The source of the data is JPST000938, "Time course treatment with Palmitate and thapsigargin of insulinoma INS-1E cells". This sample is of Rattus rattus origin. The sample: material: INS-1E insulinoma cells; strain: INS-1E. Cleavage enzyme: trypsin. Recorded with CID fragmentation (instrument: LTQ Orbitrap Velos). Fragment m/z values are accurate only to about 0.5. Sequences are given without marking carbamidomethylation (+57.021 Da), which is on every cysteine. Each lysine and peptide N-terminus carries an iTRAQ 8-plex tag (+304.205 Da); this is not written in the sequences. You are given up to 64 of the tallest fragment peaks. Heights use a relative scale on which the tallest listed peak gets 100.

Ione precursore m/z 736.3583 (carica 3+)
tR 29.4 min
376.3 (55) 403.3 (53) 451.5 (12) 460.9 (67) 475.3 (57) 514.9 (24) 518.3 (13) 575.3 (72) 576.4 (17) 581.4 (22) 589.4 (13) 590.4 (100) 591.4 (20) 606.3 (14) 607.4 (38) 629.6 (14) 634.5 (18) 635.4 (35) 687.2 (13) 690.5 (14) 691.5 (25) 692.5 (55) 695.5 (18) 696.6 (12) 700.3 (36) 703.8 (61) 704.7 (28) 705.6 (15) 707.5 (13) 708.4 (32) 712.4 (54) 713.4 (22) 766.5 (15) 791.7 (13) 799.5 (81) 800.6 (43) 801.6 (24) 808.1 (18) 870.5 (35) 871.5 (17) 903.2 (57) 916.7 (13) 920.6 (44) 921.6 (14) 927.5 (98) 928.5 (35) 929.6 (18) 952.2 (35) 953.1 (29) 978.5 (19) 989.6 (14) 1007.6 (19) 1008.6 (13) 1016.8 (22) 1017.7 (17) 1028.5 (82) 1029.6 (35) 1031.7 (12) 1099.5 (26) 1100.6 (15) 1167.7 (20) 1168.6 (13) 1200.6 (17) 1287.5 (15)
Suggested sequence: AVDQW[+15.9949]STATGASHGDVER [60%]
Neutral mass: 2206.053 Da
Ion assignments:
376.3 → b1
403.3 → y3
475.3 → b2
514.9 → y10++
518.3 → y4
575.3 → y5
576.4 → y5 isotope
590.4 → b3
591.4 → b3 isotope
712.4 → y6
713.4 → y6 isotope
799.5 → y7
800.6 → y7 isotope
808.1 → b13-H2O++
870.5 → y8
871.5 → y8 isotope
903.2 → b15++
916.7 → y17++
920.6 → b5
921.6 → b5 isotope
927.5 → y9
928.5 → y9 isotope
989.6 → b6-H2O
1007.6 → b6
1008.6 → b6 isotope
1028.5 → y10
1029.6 → y10 isotope
1099.5 → y11
1100.6 → y11 isotope
1200.6 → y12
1287.5 → y13